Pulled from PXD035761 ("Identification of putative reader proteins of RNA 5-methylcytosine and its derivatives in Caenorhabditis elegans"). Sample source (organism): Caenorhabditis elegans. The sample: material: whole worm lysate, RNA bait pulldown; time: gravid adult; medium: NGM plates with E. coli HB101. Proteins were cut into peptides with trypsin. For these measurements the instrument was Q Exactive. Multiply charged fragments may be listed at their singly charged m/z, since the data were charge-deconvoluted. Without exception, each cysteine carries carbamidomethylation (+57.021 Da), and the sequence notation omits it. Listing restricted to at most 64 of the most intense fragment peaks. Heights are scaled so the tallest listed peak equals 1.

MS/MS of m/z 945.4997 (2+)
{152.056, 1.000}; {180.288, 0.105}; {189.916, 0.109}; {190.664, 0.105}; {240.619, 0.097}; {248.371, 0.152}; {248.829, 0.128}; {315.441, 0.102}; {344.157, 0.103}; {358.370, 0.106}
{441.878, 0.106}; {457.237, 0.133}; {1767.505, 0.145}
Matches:
* AQGSLYKFPGDLRYFK [0.60]
Observed mass: 1888.985 Da
Explained peaks: 344.157 = b4 | 457.237 = b5